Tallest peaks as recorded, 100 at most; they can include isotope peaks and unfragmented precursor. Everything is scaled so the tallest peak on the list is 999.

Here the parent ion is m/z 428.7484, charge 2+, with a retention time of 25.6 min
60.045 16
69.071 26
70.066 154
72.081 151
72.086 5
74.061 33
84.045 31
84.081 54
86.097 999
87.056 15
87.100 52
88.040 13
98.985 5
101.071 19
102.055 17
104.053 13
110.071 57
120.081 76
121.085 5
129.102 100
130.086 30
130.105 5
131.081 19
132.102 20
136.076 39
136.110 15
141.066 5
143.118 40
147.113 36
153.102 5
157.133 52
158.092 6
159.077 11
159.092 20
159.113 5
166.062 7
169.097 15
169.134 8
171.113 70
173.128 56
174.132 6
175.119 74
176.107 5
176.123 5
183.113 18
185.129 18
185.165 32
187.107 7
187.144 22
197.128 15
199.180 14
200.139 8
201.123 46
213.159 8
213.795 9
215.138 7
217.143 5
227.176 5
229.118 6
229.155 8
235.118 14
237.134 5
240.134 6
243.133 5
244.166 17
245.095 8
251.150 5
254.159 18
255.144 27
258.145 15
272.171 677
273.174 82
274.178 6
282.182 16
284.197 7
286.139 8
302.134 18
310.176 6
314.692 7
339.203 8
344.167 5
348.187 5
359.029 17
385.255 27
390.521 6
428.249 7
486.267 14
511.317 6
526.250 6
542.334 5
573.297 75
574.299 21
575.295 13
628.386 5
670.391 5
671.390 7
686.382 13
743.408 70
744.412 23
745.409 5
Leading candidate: LGAETLPR
Estimated confidence: near certain
Modifications: none
Formula: C37H65N11O12
Theoretical neutral mass: 855.4814 Da
Precursor error: +1.0 ppm
Explained intensity: 64%
Measured neutral mass: 855.482 Da
Residues whose order the peaks leave open: A3-T5
Identified fragments: L/I immonium = 86.097, y_2 = 272.171, P immonium = 70.066, y_2 M+1 = 273.174, y_1 = 175.119, y_7 = 743.408, b_2 = 171.113, L/I immonium M+1 = 87.100, a_2 = 143.118, T immonium = 74.061, E-H2O immonium = 84.045, y_3 = 385.255, y_2-NH3 = 255.144, y_7 M+1 = 744.412, internal-TL-CO = 187.144, internal-AET = 302.134, y_2-H2O = 254.159, E immonium = 102.055, internal-TL-H2O = 197.128, y_6 = 686.382, internal-TL = 215.138, y_1-NH3 = 158.092, y_2 M+2 = 274.178, y_1 M+1 = 176.123, y_7 M+2 = 745.409, b_2-H2O = 153.102

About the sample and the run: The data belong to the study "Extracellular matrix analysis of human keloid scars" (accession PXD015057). The sample is from Homo sapiens. Digest: trypsin. What were the spectra measured on? Q Exactive.